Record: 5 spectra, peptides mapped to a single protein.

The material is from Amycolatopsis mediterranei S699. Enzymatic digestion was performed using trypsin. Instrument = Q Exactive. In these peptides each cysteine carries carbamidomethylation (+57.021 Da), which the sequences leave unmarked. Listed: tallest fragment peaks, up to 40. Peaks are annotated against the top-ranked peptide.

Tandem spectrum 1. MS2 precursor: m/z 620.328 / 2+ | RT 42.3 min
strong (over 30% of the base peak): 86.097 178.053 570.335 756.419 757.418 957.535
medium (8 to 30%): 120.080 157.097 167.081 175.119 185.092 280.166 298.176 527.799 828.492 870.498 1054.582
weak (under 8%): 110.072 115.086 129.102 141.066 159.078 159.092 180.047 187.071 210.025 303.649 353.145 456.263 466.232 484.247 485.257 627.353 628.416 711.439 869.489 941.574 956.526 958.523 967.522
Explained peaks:
y1 +R	175.119
y5	570.335
y6 +W	756.419
y7 +L	869.489
y8 +S	956.526
b2 +AD	187.071
b5 +PSL	484.247
y4-NH3	456.263
b4-H2O	353.145
b5-H2O	466.232
a2	159.078
internal-PSL-H2O	280.166
internal-PSL	298.176
immonium L/I	86.097
immonium W	159.092
First choice: ADPSLWPQAVR
Certainty: high

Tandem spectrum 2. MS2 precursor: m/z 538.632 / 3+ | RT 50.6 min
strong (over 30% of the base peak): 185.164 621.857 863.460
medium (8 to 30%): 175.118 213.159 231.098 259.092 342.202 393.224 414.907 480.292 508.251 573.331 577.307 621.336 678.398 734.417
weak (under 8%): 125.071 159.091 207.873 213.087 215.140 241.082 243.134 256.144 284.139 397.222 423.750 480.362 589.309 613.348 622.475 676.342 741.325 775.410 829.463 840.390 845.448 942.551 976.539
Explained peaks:
y1 +R	175.118
y5	577.307
y7²⁺ +LR	423.750
y8²⁺ +I	480.292
y9²⁺ +W	573.331
y10²⁺ +P	621.857
y10³⁺	414.907
y11²⁺ +I	678.398
b2 +EE	259.092
y7-NH3	829.463
y8-NH3	942.551
y10-NH3²⁺	613.348
b2-H2O	241.082
b7-H2O	863.460
a2	231.098
internal-EI-CO	215.140
internal-EI	243.134
internal-PW-CO	256.144
internal-PW	284.139
internal-IPW	397.222
immonium W	159.091
First choice: EEIPWILRPGFTR
Certainty: high
Probably co-isolated: VIELIDAFR [z=2] - b2 213.159, b3 342.202, y3 393.224, y4 508.251, y5 621.336, y6 734.417, y8 976.539

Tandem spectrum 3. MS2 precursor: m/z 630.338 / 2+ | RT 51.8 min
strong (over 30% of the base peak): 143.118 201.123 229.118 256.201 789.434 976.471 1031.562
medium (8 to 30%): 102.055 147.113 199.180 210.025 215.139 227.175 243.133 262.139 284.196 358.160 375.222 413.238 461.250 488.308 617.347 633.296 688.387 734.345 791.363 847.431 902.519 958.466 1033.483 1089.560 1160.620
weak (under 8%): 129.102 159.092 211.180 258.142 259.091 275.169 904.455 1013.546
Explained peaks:
y1 +K	147.113
y2 +D	262.139
y3 +L	375.222
y4 +L	488.308
y5 +E	617.347
y6 +A	688.387
y7 +T	789.434
y8 +L	902.519
y9 +E	1031.562
b2 +VE	229.118
b3 +E	358.160
y1-H2O	129.102
y9-H2O	1013.546
a2	201.123
immonium E	102.055
First choice: VEELTAELLDK
Certainty: high

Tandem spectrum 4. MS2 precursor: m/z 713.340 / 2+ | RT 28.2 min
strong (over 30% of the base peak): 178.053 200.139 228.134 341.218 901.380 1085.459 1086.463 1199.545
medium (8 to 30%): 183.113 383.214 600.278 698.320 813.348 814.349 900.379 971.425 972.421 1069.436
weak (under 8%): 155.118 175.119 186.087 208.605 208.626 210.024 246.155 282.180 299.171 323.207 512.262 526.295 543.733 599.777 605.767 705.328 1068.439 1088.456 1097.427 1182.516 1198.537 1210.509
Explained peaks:
y1 +R	175.119
y2 +A	246.155
y3 +H	383.214
y4 +E	512.262
y6 +GE	698.320
y7 +D	813.348
y8 +S	900.379
y9 +A	971.425
y10 +N	1085.459
y11 +I	1198.537
y11²⁺	599.777
b2 +NL	228.134
b3 +I	341.218
b5 +NA	526.295
y10-NH3	1068.439
b3-H2O	323.207
a2	200.139
internal-NA	186.087
internal-INA	299.171
First choice: NLINASDGEEHAR
Certainty: high

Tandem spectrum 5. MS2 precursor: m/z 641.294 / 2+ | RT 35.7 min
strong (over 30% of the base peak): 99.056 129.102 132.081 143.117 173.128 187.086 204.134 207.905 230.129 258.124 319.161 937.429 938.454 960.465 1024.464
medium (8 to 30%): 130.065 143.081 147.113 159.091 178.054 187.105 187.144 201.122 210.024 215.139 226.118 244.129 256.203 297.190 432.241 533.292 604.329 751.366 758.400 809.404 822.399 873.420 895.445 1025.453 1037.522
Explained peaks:
y1 +K	147.113
y2 +G	204.134
y3 +D	319.161
y4 +L	432.241
y5 +T	533.292
y6 +A	604.329
y7 +M[Oxidation]	751.366
y8 +A	822.399
y9 +D	937.429
y10 +S	1024.464
b2 +AW	258.124
y1-H2O	129.102
y2-NH3	187.105
y8-CH4SO	758.400
y10-CH4SO	960.465
a2	230.129
immonium W	159.091
First choice: AWSDAM[Oxidation]ATLDGK
Certainty: high

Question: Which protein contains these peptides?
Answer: Cytochrome P450 (RAM_03255, A0A9R0NR85).

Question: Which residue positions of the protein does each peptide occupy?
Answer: NLINASDGEEHAR (98-110), VEELTAELLDK (131-141), AWSDAMATLDGK (183-194), ADPSLWPQAVR (280-290), EEIPWILRPGFTR (396-408).

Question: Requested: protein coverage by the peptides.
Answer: 60 out of 421 residues (14%).